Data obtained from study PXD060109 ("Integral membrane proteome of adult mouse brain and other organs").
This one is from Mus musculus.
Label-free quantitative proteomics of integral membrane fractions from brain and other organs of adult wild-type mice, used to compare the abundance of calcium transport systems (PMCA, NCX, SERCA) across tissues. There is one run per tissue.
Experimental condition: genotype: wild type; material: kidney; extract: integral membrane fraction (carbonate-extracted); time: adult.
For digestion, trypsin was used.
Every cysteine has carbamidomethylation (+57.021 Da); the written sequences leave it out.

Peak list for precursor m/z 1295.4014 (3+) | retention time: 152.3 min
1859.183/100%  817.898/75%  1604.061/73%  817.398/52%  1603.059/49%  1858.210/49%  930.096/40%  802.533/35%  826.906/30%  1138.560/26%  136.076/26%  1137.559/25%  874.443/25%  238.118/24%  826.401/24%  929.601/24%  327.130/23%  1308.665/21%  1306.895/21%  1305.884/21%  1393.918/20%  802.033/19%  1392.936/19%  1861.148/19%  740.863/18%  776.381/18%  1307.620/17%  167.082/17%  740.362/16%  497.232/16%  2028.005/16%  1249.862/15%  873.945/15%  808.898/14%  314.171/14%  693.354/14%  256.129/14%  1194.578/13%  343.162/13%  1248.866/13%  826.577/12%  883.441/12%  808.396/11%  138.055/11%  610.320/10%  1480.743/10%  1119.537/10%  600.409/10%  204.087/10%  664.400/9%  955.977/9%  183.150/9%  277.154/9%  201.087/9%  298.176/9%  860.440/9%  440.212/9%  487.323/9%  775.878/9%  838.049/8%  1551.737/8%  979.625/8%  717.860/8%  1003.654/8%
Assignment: AELIEHPM(ox)SIGLGDATLYVPSAPLSGPVLILILNILK [strong]
Precursor mass error: +1.0 ppm
Matched intensity: 66%
Bond coverage: 16 of 36
Source protein: Glutathione hydrolase 1 proenzyme (Ggt1, Q60928)
Position in protein: 257-293
Observed mass: 3883.182 Da
Stretches of unproven order: A1-E2, I4-H6, P7-I10, L12-D14, L17-V19, P20-A22, P23-L24, P27-I30, N34-K37
What each peak is: imm Y 136.076 | b2 201.087 | PSA-H2O internal 238.118 | PSA internal 256.129 | PLS internal 298.176 | b3 314.171 | GLGD internal 343.162 | y4 487.323 | y5 600.409 | b6 693.354 | b14++ 740.362 | b14++ isotope 740.863 | b15++ 775.878 | y15++ 802.033 | y15++ isotope 802.533 | b16-H2O++ 817.398 | b16-H2O++ isotope 817.898 | b16++ 826.401 | y7 826.577 | b16++ isotope 826.906 | b17-H2O++ 873.945 | b17-H2O++ isotope 874.443 | y18++ 929.601 | y18++ isotope 930.096 | b10-H2O 1119.537 | b10 1137.559 | b10 isotope 1138.560 | b11 1194.578 | y11 1248.866 | y11 isotope 1249.862 | y12 1305.884 | y12 isotope 1306.895 | y13 1392.936 | y15 1603.059 | y15 isotope 1604.061 | y18 1858.210